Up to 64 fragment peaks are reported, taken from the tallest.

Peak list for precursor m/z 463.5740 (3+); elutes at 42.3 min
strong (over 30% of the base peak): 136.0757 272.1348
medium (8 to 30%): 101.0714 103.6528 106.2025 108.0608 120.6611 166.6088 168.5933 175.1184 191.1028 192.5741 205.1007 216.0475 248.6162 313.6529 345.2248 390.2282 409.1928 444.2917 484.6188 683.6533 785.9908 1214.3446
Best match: RDHSGTYQVAVR
P(correct): 99%
Formula: C58H93N21O19
Mass error: +3.2 ppm
Matched intensity: 52%
Cleavages seen: 6 of 11
Observed mass: 1387.700 Da
Peak annotations:
mz,ion
136.0757,imm Y
272.1348,b2
175.1184,y1
101.0714,imm Q
409.1928,b3
248.6162,b4++
444.2917,y4
205.1007,b3++
345.2248,y3

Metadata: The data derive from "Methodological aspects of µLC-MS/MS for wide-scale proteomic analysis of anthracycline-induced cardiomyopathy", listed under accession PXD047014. The sample derives from Oryctolagus cuniculus. Conditions of this sample: strain: New Zealand White; material: left ventricular myocardium; tmt channels: daunorubicin-treated and saline control, 3 animals each. The sample was digested using trypsin. Spectra were acquired by HCD fragmentation; the instrument was Q Exactive.